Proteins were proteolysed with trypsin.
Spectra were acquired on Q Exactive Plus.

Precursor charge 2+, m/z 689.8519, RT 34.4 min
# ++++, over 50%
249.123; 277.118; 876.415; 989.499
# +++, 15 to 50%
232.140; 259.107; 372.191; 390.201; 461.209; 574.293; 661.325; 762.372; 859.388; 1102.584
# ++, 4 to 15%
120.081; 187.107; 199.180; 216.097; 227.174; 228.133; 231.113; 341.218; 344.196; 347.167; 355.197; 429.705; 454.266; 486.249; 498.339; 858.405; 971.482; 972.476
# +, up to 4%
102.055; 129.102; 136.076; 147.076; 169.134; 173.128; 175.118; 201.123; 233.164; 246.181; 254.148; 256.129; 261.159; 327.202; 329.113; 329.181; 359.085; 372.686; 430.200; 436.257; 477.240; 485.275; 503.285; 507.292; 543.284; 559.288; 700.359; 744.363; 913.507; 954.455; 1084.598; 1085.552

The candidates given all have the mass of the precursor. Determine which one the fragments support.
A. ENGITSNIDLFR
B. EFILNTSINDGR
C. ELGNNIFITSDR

B
Ion matches (b and y): 1 for A, 13 for B and 1 for C.

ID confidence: confident
Peak identities:
m/z 102.06: a1
m/z 120.08: imm F
m/z 173.13: SI-CO internal
m/z 175.12: y1
m/z 199.18: IL-CO internal
m/z 201.12: SI internal
m/z 216.10: NT internal
m/z 227.17: IL internal
m/z 228.13: LN internal
m/z 232.14: y2
m/z 233.16: FI-CO internal
m/z 249.12: a2
m/z 259.11: b2-H2O
m/z 261.16: FI internal
m/z 277.12: b2
m/z 329.18: LNT internal
m/z 341.22: ILN internal
m/z 347.17: y3
m/z 372.19: b3-H2O
m/z 372.69: y7-H2O++
m/z 390.20: b3
m/z 429.71: y8-H2O++
m/z 430.20: y8-NH3++
m/z 461.21: y4
m/z 485.28: b4-H2O
m/z 486.25: y9-H2O++
m/z 503.29: b4
m/z 543.28: y10-NH3++
m/z 574.29: y5
m/z 661.33: y6
m/z 700.36: b6-H2O
m/z 744.36: y7-H2O
m/z 762.37: y7
m/z 858.41: y8-H2O
m/z 859.39: y8-NH3
m/z 876.42: y8
m/z 971.48: y9-H2O
m/z 972.48: y9-NH3
m/z 989.50: y9
m/z 1085.55: y10-NH3
m/z 1102.58: y10